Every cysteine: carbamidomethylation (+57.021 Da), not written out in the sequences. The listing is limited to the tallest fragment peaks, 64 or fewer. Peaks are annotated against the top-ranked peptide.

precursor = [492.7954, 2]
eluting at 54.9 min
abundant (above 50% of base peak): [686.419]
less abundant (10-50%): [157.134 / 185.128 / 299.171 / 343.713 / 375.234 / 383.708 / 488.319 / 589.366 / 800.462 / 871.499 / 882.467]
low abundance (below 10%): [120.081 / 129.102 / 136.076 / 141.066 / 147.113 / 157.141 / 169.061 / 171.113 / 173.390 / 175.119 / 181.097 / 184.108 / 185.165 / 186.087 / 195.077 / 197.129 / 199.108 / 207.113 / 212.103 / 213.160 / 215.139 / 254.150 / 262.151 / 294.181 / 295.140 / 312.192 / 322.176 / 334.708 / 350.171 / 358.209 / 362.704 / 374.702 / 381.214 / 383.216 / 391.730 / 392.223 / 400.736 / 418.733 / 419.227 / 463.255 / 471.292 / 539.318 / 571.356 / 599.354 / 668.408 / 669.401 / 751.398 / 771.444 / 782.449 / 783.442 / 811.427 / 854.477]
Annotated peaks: [(686.419, "y6"), (800.462, "y7"), (185.128, "b2"), (343.713, "y6++"), (157.134, "a2"), (871.499, "y8"), (375.234, "y3"), (589.366, "y5"), (488.319, "y4"), (299.171, "b3"), (262.151, "y2"), (175.119, "y1"), (668.408, "y6-H2O"), (186.087, "int(AN)"), (400.736, "y7++"), (199.108, "int(PT)"), (392.223, "y7-NH3++"), (212.103, "int(NP)"), (391.730, "y7-H2O++"), (171.113, "int(PT-CO)"), (783.442, "y7-NH3"), (782.449, "y7-H2O"), (184.108, "int(NP-CO)"), (181.097, "int(PT-H2O)"), (334.708, "y6-H2O++"), (197.129, "int(TI-H2O)"), (854.477, "y8-NH3"), (294.181, "int(PTI-H2O)"), (571.356, "y5-H2O"), (215.139, "int(TI)"), (358.209, "y3-NH3"), (471.292, "y4-NH3"), (312.192, "int(PTI)")]
Candidate: IANPTILSR, high, 99%
Theoretical neutral mass: 983.5764 Da | Error: -0.1 ppm | Matched intensity: 82% | Bond coverage: 8 of 8 | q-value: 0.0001 | Neutral mass: 983.576 Da

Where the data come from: Label-free metaproteomics of stool microbes from healthy volunteers and ulcerative colitis patients, run in parallel with 16S rRNA sequencing, to find proteins differing between the groups. A subset of samples was also enriched with a biotinylated fluorophosphonate probe to profile active serine hydrolases. Conditions of this sample: organism: human gut microbiota; material: fecal microbes (stool). The sample was digested using trypsin. Mass spectrometer: Orbitrap Fusion. Fragmentation method: HCD.